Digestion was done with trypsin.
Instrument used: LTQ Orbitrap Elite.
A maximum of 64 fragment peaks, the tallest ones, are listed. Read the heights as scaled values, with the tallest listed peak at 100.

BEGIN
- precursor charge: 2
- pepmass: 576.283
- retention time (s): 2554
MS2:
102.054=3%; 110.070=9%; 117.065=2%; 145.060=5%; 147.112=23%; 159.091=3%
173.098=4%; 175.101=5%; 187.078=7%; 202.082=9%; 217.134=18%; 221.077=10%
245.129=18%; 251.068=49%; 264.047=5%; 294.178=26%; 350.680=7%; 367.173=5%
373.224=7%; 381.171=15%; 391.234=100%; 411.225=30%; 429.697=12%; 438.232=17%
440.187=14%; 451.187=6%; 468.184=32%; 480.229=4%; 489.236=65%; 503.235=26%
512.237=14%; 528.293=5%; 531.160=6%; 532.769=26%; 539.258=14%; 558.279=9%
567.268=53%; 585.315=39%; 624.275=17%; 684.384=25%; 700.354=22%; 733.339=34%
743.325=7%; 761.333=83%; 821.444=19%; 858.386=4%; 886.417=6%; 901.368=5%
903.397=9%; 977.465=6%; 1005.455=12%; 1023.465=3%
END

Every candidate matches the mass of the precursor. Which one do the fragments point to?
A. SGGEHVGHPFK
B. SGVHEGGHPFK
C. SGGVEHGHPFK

A (SGGEHVGHPFK). The b and y ions that match come to 19 for A, 14 for B and 15 for C.

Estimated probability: 0.99
Peak labels:
  147.112 y1
  294.178 y2
  391.234 y3
  528.293 y4
  585.315 y5
  684.384 y6
  821.444 y7
  411.225 y7++
  532.769 y10++
  145.060 b2
  202.082 b3
  468.184 b5
  624.275 b7
  761.333 b8
  381.171 b8++
  858.386 b9
  429.697 b9++
  1005.455 b10
  503.235 b10++
  373.224 y3-H2O
  743.325 b8-H2O
  117.065 a2
  440.187 a5
  733.339 a8
  977.465 a10
  217.134 int(PF-CO)
  245.129 int(PF)
  102.054 imm. E
  110.070 imm. H